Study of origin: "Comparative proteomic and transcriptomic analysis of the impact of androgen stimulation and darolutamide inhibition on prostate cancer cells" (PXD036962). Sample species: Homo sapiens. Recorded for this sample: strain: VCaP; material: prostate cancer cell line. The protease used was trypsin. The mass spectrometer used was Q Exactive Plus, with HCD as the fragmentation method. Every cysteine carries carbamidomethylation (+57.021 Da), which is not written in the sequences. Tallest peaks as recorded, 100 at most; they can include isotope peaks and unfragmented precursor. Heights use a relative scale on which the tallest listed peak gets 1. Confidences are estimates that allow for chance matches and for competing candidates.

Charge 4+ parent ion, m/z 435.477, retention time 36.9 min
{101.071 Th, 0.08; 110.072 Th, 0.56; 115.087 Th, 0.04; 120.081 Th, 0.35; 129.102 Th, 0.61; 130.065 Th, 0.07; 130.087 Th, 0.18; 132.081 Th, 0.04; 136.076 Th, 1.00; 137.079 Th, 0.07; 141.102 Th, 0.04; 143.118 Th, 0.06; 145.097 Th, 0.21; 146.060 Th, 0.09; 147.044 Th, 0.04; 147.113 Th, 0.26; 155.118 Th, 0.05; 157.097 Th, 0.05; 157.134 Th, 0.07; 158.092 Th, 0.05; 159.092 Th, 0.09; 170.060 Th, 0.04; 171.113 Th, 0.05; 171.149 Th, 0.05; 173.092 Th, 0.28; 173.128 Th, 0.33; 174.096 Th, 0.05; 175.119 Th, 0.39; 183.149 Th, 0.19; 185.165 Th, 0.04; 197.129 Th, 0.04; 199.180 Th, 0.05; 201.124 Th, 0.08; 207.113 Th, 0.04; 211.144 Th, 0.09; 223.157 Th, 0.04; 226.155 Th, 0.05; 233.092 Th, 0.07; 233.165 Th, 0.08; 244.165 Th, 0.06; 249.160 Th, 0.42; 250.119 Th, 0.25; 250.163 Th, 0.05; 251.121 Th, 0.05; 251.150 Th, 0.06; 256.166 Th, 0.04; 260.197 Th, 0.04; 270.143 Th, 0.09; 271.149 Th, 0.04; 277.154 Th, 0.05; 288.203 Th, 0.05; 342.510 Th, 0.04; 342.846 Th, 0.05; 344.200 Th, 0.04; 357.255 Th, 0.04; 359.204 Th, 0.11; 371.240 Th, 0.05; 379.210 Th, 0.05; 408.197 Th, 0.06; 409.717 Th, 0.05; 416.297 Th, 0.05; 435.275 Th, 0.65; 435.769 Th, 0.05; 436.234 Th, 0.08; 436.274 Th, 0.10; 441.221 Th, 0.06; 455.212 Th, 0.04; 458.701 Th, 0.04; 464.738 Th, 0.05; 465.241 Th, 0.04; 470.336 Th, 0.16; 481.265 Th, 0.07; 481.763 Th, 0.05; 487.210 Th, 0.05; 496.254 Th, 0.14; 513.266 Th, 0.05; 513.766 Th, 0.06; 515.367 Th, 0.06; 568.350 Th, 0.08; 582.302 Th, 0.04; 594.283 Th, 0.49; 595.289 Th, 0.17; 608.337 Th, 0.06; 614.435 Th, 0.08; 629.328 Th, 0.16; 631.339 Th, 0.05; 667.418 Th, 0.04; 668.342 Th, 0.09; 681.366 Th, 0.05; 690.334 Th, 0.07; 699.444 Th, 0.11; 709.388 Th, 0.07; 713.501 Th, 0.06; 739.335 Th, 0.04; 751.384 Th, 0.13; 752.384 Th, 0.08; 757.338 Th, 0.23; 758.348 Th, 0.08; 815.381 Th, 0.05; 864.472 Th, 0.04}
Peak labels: 175.12 is y1 +R | 359.20 is y3 +PS | 496.25 is y4 +H | 458.70 is y8²⁺ | 487.21 is y9²⁺ +G | 226.16 is b2 +KP | 157.10 is b3²⁺ +S | 249.16 is b5²⁺ +IA | 568.35 is b6 +A | 667.42 is b7 +V | 158.09 is y1-NH3 | 455.21 is y9-CH4SO²⁺ | 110.07 is imm. H
Shortlist:
  KPSIAAVVGSM(ox)DAHPSR	99%
Share of listed intensity explained: 17%
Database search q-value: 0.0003
Source protein: Protein argonaute-3 (AGO3, Q9H9G7)
Position in protein: 609-625
Taxon: Homo sapiens
Measured neutral mass: 1737.879 Da
Order not shown by the fragments: K1-P2, I4-A5, S10-A13, P15-S16